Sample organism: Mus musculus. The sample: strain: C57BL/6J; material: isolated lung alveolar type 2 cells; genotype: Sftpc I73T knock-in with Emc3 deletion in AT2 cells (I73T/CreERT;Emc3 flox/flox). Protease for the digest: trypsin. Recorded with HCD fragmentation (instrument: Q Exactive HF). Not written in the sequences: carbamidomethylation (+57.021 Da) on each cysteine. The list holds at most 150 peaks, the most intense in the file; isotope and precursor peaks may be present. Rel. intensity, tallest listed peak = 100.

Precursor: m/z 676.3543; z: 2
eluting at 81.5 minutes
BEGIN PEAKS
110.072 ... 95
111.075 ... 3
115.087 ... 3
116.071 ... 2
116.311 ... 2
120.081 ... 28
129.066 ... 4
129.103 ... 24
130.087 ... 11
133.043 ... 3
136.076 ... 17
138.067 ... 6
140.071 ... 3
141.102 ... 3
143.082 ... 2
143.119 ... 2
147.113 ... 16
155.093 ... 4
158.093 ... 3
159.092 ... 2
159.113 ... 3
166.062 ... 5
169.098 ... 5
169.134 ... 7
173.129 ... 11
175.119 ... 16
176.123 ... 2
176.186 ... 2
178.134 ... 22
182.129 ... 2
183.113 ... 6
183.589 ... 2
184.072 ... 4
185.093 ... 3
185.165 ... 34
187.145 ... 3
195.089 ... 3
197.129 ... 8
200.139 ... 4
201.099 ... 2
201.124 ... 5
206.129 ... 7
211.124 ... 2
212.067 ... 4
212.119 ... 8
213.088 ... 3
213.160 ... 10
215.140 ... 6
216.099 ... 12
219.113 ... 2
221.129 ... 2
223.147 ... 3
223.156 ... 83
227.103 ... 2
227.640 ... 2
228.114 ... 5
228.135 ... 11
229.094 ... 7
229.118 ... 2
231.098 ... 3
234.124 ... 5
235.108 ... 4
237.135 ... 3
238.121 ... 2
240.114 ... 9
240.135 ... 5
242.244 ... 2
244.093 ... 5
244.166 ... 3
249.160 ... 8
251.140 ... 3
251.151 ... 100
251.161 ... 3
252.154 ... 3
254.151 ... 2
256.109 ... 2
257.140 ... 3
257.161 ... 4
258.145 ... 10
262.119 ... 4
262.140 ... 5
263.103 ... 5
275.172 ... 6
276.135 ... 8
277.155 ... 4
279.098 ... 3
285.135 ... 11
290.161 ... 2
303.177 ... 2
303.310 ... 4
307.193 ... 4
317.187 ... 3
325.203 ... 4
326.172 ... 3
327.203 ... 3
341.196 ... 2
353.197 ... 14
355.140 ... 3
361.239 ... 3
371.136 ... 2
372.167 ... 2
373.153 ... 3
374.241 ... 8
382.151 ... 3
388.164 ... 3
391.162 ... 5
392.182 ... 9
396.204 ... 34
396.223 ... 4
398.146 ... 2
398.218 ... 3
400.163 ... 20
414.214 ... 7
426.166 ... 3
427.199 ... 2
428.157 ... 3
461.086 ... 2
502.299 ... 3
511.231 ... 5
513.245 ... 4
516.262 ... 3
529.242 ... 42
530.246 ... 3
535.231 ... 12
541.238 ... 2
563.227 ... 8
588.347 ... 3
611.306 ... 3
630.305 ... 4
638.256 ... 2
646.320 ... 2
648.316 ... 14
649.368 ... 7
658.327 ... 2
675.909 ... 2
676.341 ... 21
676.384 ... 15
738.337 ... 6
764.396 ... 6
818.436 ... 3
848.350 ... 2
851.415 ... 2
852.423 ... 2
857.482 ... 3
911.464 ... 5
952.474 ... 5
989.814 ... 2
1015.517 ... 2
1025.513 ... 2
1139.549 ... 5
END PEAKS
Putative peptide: VLNNFDFQVQK
Est. probability: 0.90
PTMs: none
Monoisotopic mass: 1350.6932 Da
Mass error: +0.6 ppm
Backbone bonds with an ion: 9 of 10
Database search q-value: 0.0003
Protein's organism: Mus musculus
Neutral mass: 1350.694 Da
Stretches of unproven order: V1-L2
Matched peaks: 120.081 is immonium F; 129.103 is y1-H2O; 130.087 is y1-NH3; 147.113 is y1; 185.165 is a2; 213.160 is b2; 257.161 is y2-H2O; 258.145 is y2-NH3; 275.172 is y2; 327.203 is b3; 374.241 is y3; 502.299 is y4; 649.368 is y5; 764.396 is y6; 911.464 is y7; 1025.513 is y8; 1139.549 is y9